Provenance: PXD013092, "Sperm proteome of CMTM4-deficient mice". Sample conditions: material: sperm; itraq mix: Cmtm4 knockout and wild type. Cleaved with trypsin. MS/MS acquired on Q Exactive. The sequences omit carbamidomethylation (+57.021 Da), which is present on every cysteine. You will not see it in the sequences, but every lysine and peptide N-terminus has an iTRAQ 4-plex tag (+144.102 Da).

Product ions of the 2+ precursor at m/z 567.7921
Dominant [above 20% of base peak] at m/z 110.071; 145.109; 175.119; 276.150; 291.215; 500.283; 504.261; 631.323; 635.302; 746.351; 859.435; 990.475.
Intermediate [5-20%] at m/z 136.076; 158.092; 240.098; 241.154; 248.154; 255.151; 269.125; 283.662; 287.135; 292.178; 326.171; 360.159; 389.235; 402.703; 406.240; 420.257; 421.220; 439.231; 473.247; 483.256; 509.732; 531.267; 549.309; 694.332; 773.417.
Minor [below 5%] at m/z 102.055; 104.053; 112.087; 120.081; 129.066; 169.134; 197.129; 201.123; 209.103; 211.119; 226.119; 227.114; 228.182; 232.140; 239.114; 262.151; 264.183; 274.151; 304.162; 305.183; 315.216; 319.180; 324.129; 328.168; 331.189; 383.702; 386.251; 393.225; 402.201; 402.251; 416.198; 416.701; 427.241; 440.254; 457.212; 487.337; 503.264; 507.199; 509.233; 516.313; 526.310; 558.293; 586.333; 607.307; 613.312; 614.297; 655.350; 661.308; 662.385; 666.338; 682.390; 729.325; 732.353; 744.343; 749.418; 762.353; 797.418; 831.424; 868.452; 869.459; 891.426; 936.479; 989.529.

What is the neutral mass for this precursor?
1133.570 Da, the result of (m/z minus 1.00728) times 2.

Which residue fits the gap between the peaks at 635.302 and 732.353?
Observed 97.051, residue mass 97.053, matched to proline (P).

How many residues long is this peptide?
8 residues.

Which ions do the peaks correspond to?
* 102.06 = E immonium
* 104.05 = M immonium
* 112.09 = R-NH3 immonium
* 145.11 = cleaved tag
* 158.09 = y1-NH3
* 169.13 = PV-CO internal
* 175.12 = y1
* 197.13 = PV internal
* 248.15 = a1
* 276.15 = b1
* 287.14 = y2-NH3
* 304.16 = y2
* 326.17 = PVE internal
* 328.17 = MPV internal
* 360.16 = IDM internal
* 389.24 = b2
* 421.22 = y7-H2O++
* 457.21 = IDMP internal
* 483.26 = y4-NH3
* 500.28 = y4
* 504.26 = b3
* 607.31 = a4
* 613.31 = y5-H2O
* 614.30 = y5-NH3
* 631.32 = y5
* 635.30 = b4
* 729.33 = y6-NH3
* 732.35 = b5
* 746.35 = y6
* 831.42 = b6
* 859.44 = y7

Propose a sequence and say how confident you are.
MIDMPVER
Estimated confidence: 0.99

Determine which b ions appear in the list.
b1, b2, b3, b4, b5 and b6.